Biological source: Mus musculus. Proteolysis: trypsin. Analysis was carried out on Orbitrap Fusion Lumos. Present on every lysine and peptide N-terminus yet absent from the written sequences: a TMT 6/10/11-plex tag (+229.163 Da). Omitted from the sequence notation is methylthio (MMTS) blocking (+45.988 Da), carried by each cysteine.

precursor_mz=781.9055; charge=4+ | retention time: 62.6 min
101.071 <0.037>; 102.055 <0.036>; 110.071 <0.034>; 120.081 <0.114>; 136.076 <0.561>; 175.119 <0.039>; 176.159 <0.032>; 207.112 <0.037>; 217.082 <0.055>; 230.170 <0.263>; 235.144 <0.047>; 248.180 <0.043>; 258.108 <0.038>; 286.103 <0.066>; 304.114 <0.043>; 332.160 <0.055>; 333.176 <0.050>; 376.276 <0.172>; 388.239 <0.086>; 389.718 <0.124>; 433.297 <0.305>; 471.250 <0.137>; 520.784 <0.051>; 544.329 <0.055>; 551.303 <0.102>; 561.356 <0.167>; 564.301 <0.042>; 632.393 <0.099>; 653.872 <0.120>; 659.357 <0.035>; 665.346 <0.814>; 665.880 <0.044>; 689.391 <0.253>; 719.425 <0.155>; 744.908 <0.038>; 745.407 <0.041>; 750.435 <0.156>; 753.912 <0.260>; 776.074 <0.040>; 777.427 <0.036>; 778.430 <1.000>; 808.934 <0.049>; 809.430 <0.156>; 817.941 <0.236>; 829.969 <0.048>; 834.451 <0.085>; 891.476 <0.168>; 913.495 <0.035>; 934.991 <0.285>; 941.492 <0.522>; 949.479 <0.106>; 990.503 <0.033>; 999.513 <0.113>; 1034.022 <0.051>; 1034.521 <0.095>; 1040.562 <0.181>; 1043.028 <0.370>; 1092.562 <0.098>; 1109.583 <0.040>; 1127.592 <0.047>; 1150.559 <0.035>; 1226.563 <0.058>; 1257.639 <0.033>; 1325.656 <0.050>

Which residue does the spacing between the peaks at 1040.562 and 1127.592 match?
A gap of 87.030 fits serine (S), residue mass 87.032.

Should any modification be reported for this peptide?
Negative.

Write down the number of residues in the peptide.
Length: 22 residues.

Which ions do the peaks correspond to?
101.071,immonium Q
102.055,immonium E
120.081,immonium F
136.076,immonium Y
217.082,SE internal
230.170,intact tag
258.108,QE internal
286.103,SES-H2O internal
304.114,SES internal
376.276,y1
388.239,b2
433.297,y2
544.329,y3-NH3
551.303,b3
561.356,y3
632.393,y4
653.872,y8 2+
659.357,AKDD internal
665.346,b4
689.391,y9 2+
719.425,y5
744.908,y10-H2O 2+
745.407,y10-H2O 2+ M+1
750.435,a5
753.912,y10 2+
778.430,b5
808.934,y11-H2O 2+
809.430,y11-NH3 2+
817.941,y11 2+
834.451,y6
891.476,y12 2+
913.495,a6
934.991,y13 2+
941.492,b6
949.479,y7
990.503,y14-H2O 2+
999.513,y14 2+
1034.022,y15-H2O 2+
1034.521,y15-NH3 2+
1040.562,b7
1043.028,y15 2+
1092.562,y16 2+
1109.583,b8-H2O
1127.592,b8
1325.656,b10-H2O

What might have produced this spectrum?
SAYNIYVSESFQEAKDDSAQGK, confident, 99%